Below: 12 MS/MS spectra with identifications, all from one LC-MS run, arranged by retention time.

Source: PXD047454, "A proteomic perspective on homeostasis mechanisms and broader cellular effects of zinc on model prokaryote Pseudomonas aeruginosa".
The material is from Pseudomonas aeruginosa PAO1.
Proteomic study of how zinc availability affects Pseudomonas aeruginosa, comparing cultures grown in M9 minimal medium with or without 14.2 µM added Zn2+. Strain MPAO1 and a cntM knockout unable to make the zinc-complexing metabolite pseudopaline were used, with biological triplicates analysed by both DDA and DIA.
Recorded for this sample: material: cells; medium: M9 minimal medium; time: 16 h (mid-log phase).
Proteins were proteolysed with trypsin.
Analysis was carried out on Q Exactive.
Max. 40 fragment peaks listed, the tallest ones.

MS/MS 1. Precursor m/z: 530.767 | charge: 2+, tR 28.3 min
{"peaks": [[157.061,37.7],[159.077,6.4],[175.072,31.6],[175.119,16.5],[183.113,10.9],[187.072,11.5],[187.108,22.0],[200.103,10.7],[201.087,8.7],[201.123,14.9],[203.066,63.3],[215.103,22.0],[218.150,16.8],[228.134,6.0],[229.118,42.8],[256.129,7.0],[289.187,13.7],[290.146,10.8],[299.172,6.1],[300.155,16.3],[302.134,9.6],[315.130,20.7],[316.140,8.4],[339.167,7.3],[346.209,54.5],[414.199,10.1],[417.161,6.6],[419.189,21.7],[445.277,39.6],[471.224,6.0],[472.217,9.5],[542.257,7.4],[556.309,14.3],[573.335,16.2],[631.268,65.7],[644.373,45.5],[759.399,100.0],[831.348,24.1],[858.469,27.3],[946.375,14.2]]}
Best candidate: SDVDAQVGAAK - 99%
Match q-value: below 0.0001; Protein's organism: Pseudomonas aeruginosa; Precursor neutral mass: 1059.519 Da; Order not shown by the fragments: S1-D2, A10-K11
Interpreted peaks: 218.150: y2, 289.187: y3, 346.209: y4, 445.277: y5, 573.335: y6, 644.373: y7, 759.399: y8, 858.469: y9, 203.066: b2, 302.134: b3, 417.161: b4, 201.123: y2-NH3, 556.309: y6-NH3, 175.072: a2, 159.077: int(DA-CO), 187.072: int(DA), 187.108: int(DV-CO), 200.103: int(AQ), 215.103: int(DV), 228.134: int(QV), 299.172: int(AQV), 315.130: int(DAQ), 414.199: int(VDAQ)

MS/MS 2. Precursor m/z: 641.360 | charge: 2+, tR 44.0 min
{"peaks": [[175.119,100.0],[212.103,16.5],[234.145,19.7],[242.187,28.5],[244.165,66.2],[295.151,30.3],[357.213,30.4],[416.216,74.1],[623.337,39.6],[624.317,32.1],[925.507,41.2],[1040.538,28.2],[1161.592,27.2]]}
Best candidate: LKDPNNALATPK - 90%
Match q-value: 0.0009; Protein's organism: Pseudomonas aeruginosa; Precursor neutral mass: 1280.705 Da; Order not shown by the fragments: L1-K2, P4-T10, P11-K12
Interpreted peaks: 244.165: y2, 925.507: y9, 1040.538: y10, 242.187: b2, 357.213: b3

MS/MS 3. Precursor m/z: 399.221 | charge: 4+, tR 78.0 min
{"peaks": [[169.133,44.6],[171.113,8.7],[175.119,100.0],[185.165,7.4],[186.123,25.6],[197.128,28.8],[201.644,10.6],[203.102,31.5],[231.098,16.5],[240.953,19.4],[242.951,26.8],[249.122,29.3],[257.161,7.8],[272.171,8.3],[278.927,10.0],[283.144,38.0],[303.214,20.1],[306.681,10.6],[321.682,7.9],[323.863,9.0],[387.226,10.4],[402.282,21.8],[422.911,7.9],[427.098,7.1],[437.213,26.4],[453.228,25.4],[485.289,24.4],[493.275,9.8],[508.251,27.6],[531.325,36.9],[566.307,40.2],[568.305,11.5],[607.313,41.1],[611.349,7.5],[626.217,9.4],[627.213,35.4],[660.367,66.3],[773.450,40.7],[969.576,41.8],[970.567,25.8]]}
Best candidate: YFEGKPVIEEVKR - 99%
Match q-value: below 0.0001; Protein's organism: Pseudomonas aeruginosa; Precursor neutral mass: 1592.855 Da; Order not shown by the fragments: Y1-K5, P6-V7
Interpreted peaks: 175.119: y1, 303.214: y2, 402.282: y3, 201.644: y3++, 531.325: y4, 660.367: y5, 773.450: y6, 387.226: y6++, 969.576: y8, 485.289: y8++, 323.863: y8+++, 257.161: y4-H2O++, 321.682: y5-H2O++, 283.144: a2, 169.133: int(PV-CO), 186.123: int(GK), 197.128: int(PV)

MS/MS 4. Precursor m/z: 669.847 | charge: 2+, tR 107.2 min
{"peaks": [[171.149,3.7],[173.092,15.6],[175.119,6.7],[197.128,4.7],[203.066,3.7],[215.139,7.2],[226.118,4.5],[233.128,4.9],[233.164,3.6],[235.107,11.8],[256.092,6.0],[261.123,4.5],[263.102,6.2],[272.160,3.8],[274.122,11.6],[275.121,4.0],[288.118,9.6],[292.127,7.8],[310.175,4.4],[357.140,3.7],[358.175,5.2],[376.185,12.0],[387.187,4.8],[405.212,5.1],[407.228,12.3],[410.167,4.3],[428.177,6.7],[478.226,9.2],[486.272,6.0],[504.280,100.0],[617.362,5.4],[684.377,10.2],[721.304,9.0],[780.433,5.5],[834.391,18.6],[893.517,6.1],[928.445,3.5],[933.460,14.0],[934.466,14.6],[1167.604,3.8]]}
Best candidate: TADSALYIPPYK - 99%
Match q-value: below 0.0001; Protein's organism: Pseudomonas aeruginosa; Precursor neutral mass: 1337.679 Da; Order not shown by the fragments: T1-A2, S4-A5, Y11-K12
Interpreted peaks: 310.175: y2, 407.228: y3, 504.280: y4, 617.362: y5, 780.433: y6, 893.517: y7, 173.092: b2, 288.118: b3, 486.272: y4-H2O, 357.140: b4-H2O, 428.177: b5-H2O, 203.066: int(DS), 233.128: int(PY-CO), 261.123: int(PY), 272.160: int(SAL), 358.175: int(PPY), 387.187: int(DSAL)

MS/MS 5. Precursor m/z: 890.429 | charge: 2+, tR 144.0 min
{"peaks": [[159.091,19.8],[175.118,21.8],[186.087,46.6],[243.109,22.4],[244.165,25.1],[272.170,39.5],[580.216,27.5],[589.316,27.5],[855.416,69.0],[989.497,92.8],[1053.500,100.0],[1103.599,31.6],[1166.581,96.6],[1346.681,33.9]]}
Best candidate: GQGQGWLTAEYGM[+15.9949]LPR - 90%
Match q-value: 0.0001; Protein's organism: Pseudomonas aeruginosa; Precursor neutral mass: 1778.843 Da; Order not shown by the fragments: G1-Q2, Q4-W6, T8-Y11, G12-L14
Interpreted peaks: 175.118: y1, 272.170: y2, 589.316: y5, 1053.500: y9, 1166.581: y10, 186.087: b2, 243.109: b3, 989.497: y9-CH4SO, 159.091: imm W

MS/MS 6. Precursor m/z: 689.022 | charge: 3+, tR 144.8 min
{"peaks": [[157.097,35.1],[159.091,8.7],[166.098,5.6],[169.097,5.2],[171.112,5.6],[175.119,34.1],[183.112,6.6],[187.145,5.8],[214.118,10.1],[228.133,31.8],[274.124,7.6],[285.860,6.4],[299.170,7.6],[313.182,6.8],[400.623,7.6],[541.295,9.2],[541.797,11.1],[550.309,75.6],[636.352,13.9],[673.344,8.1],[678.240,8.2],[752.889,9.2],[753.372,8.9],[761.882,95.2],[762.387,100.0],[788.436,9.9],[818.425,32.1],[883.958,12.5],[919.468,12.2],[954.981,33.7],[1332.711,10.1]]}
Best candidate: VGAAIAMLYHLYRGSSEAR - 90%
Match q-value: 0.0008; Precursor neutral mass: 2064.044 Da; Order not shown by the fragments: V1-G2, I5-Y12, R13-A18
Interpreted peaks: 175.119: y1, 762.387: y7, 883.958: y15++, 919.468: y16++, 954.981: y17++, 157.097: b2, 228.133: b3, 299.170: b4

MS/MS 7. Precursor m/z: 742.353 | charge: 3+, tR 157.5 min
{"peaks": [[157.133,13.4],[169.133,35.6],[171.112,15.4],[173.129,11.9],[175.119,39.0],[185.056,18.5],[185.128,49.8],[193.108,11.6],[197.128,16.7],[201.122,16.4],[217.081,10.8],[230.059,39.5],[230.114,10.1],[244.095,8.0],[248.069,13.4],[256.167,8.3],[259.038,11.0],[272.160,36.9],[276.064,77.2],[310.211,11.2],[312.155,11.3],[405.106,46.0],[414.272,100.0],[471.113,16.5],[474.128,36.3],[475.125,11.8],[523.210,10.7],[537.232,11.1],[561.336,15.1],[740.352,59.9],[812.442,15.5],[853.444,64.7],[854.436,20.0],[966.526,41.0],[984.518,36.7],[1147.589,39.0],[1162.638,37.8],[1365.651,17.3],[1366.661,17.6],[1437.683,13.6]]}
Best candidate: C[+57.0215]DESIALASMYTANHFPGIK - 90%
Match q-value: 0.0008; Protein's organism: Pseudomonas aeruginosa; Precursor neutral mass: 2224.037 Da; Order not shown by the fragments: C1-D2, S4-A8, S9-M10, T12-A13, N14-H15, P17-K20
Interpreted peaks: 414.272: y4, 561.336: y5, 812.442: y7, 984.518: y9, 1147.589: y10, 1365.651: y12, 276.064: b2, 405.106: b3, 966.526: y9-H2O, 474.128: b4-H2O, 248.069: a2, 157.133: int(IA-CO), 171.112: int(GI), 173.129: int(SI-CO), 185.128: int(IA), 201.122: int(SI), 217.081: int(ES), 256.167: int(ALA), 272.160: int(SIA), 1366.661: y12 13C

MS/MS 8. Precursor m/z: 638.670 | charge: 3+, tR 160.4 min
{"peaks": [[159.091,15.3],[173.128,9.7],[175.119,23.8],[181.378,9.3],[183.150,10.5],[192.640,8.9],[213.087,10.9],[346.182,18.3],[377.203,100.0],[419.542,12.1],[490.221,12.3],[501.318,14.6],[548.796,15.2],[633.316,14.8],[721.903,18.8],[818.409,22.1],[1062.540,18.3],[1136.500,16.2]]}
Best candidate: RLDRPDVPFPLFDNGR - 90%
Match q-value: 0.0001; Protein's organism: Pseudomonas aeruginosa; Precursor neutral mass: 1912.988 Da; Order not shown by the fragments: R1-D6, P8-F9, P10-D13, N14-G15
Interpreted peaks: 175.119: y1, 346.182: y3, 818.409: y7, 1062.540: y9, 377.203: b6++, 548.796: b9++, 213.087: int(PD)

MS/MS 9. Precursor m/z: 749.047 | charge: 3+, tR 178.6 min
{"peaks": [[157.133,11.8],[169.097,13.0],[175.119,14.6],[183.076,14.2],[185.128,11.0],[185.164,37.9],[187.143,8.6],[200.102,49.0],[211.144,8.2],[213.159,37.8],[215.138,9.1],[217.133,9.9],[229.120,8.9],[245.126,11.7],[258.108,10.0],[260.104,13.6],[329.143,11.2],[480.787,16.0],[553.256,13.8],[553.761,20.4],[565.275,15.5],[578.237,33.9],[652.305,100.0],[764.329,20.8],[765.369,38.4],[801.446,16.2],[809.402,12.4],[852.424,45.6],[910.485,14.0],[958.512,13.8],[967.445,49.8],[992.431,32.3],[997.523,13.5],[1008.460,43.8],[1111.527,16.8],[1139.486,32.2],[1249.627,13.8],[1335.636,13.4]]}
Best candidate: AQEIFAHLSPALDSISTAMSR - 90%
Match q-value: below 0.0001; Protein's organism: Pseudomonas aeruginosa; Precursor neutral mass: 2244.119 Da; Order not shown by the fragments: A1-Q2, I4-L8, P10-L12, S14-I15, T17-S20
Interpreted peaks: 175.119: y1, 565.275: y5, 652.305: y6, 852.424: y8, 967.445: y9, 1335.636: y13, 200.102: b2, 329.143: b3, 910.485: b8, 997.523: b9, 245.126: y2-NH3, 183.076: b2-NH3, 157.133: int(AL-CO), 169.097: int(PA), 185.128: int(AL), 258.108: int(QE)
Looks chimeric with: DAFMLHYNFPPFSVGEC[+57.0215]GR/3 at m/z 748.67, with 578.237: y5, 764.329: y7, 992.431: b8, 1008.460: y9

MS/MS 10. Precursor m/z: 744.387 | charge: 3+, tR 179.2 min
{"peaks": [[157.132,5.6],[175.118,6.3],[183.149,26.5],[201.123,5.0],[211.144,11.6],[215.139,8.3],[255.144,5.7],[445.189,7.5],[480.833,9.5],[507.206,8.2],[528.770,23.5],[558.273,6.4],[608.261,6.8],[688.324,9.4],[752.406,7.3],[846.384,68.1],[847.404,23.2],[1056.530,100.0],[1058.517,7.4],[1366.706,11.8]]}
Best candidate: LTDDLYLEVLPITGSEEAPR - 90%
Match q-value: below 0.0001; Protein's organism: Pseudomonas aeruginosa; Precursor neutral mass: 2230.139 Da; Order not shown by the fragments: L1-T2, Y6-L10, P11-I12, T13-G14, S15-P19
Interpreted peaks: 175.118: y1, 688.324: y6, 846.384: y8, 1056.530: y10, 528.770: y10++, 215.139: b2, 445.189: b4, 558.273: b5, 255.144: y2-NH3, 183.149: int(LP-CO), 211.144: int(LP), 507.206: int(DDLY)

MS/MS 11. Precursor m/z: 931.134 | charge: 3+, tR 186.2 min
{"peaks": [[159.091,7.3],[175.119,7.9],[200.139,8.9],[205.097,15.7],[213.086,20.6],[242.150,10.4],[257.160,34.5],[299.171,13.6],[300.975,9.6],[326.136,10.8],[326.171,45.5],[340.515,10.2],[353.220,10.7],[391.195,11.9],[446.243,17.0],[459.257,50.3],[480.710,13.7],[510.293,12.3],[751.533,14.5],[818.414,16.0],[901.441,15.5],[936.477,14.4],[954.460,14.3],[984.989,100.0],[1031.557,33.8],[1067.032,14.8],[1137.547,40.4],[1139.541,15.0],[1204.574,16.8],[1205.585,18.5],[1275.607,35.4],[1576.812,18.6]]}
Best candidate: FGIQVDYPPLSDLAAWEAAC[+57.0215]KPNTK - 90%
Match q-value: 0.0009; Protein's organism: Pseudomonas aeruginosa; Precursor neutral mass: 2790.380 Da; Order not shown by the fragments: F1-G2, I3-Q4, V5-Y7, P9-A14, W16-A18, A19-K21, P22-K25
Interpreted peaks: 459.257: y4, 818.414: y7, 1204.574: y10, 1275.607: y11, 936.477: y17++, 984.989: y18++, 205.097: b2, 446.243: b4, 242.150: int(IQ), 299.171: int(GIQ), 159.091: imm W, 1205.585: y10 13C

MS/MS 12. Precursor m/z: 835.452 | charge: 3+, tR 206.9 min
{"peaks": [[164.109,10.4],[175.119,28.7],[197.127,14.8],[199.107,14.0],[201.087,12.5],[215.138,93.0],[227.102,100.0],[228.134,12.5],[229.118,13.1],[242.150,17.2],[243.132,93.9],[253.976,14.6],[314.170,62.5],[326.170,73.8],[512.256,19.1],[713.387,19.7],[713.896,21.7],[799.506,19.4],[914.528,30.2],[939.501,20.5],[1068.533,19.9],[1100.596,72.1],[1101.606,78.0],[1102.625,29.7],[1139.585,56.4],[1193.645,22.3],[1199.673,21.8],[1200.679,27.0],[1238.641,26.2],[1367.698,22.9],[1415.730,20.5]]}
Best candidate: IEALELQNLLEVAEATAIAAEHR - 90%
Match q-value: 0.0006; Protein's organism: Pseudomonas aeruginosa; Precursor neutral mass: 2503.334 Da; Order not shown by the fragments: I1-E2, L4-L10, A15-A19, A20-H22
Interpreted peaks: 175.119: y1, 512.256: y4, 939.501: y9, 1068.533: y10, 1139.585: y11, 1238.641: y12, 1367.698: y13, 243.132: b2, 314.170: b3, 215.138: a2, 201.087: int(EA), 228.134: int(NL), 229.118: int(EV), 242.150: int(LQ)